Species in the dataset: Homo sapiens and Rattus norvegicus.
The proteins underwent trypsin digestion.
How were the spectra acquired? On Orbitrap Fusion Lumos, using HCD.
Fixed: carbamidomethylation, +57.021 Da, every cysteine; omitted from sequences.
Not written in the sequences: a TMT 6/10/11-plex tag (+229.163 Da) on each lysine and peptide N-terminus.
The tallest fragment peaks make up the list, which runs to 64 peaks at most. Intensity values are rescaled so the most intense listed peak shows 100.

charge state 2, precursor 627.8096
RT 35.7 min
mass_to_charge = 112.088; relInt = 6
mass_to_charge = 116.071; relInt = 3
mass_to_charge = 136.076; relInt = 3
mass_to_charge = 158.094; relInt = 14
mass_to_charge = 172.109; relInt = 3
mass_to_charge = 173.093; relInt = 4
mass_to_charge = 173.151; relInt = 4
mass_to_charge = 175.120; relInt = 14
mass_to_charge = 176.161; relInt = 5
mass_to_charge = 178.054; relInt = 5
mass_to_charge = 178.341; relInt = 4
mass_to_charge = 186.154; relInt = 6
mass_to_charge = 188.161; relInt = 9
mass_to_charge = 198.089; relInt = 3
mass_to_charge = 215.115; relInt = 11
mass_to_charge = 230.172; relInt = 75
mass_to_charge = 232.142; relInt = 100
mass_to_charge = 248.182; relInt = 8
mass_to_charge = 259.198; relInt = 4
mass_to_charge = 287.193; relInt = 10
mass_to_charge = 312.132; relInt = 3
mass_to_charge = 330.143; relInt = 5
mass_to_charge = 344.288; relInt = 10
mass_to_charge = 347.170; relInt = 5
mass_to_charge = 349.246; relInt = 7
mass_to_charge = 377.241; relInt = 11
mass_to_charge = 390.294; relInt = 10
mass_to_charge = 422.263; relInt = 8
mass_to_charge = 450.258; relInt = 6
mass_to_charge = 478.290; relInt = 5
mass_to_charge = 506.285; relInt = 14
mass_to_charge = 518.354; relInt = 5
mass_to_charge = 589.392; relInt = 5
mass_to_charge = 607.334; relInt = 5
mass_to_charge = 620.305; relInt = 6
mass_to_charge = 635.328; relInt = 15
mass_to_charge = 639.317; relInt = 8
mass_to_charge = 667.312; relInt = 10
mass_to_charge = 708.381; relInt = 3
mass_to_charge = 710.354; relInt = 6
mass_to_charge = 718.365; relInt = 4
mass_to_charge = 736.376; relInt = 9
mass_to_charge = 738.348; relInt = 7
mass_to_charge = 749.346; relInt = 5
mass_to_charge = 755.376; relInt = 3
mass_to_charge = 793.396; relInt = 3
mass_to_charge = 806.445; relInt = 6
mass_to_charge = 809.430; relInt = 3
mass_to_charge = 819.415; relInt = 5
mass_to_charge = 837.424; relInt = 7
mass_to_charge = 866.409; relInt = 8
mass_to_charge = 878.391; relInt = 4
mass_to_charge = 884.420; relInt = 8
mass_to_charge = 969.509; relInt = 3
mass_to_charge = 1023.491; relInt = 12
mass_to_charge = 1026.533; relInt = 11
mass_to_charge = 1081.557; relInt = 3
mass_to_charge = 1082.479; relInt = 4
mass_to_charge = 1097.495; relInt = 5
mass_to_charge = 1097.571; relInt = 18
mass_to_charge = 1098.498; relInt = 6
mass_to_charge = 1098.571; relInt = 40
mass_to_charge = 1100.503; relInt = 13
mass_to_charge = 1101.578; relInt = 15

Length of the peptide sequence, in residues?
It contains 9 residues.

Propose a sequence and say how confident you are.
1. FEETTADGR | high

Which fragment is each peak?
175.120 (y1) | 232.142 (y2) | 347.170 (y3) | 620.305 (y6) | 749.346 (y7) | 878.391 (y8) | 377.241 (b1) | 506.285 (b2) | 635.328 (b3) | 736.376 (b4) | 837.424 (b5) | 1023.491 (b7) | 158.094 (y1-NH3) | 215.115 (y2-NH3) | 330.143 (y3-NH3) | 718.365 (b4-H2O) | 819.415 (b5-H2O) | 349.246 (a1) | 478.290 (a2) | 607.334 (a3) | 708.381 (a4) | 809.430 (a5) | 173.093 (int. TA) | 112.088 (imm R-NH3) | 230.172 (tag ion)

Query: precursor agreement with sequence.
Error in ppm: -3.5 (calculated m/z 627.8118).

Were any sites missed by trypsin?
None present.

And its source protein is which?
Fatty acid-binding protein 5 (FABP5, Q01469, Homo sapiens), residues 73 to 81.